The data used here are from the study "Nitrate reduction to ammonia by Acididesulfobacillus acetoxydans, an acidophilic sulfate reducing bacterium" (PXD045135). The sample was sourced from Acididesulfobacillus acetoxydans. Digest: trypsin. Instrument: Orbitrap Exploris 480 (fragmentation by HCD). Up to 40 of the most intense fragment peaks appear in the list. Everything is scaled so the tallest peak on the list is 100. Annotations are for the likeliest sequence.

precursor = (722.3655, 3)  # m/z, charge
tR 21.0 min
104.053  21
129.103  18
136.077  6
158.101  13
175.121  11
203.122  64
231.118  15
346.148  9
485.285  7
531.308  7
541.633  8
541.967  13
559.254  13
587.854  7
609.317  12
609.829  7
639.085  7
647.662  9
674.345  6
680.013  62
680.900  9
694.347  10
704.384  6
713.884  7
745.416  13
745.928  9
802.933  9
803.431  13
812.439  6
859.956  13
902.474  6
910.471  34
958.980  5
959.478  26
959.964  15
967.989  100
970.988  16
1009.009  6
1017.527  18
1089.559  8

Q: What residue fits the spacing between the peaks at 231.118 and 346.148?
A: Between the peaks lies a gap of 115.030, matching aspartate (D), for which the residue mass is 115.027.

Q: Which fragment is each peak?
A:
175.121	y1
531.308	y9(2+)
587.854	y10(2+)
680.900	y11(2+)
745.416	y12(2+)
802.933	y13(2+)
859.956	y14(2+)
910.471	y15(2+)
967.989	y16(2+)
1017.527	y17(2+)
231.118	b2
346.148	b3
958.980	y16-H2O(2+)
959.478	y16-NH3(2+)
1009.009	y17-NH3(2+)
203.122	a2
104.053	imm. M
803.431	y13(2+) isotope

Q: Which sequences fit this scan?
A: MVDTNDEWITTRTGIKER
Posterior probability: 99%

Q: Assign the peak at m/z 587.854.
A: m/z: 587.854 | Ion: y10(2+) | Description: the last 10 residues (ITTRTGIKER), charge 2+

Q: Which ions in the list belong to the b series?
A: b2 and b3.

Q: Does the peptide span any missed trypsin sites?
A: The enzyme failed to cut after R12 and K16, giving a count of 2.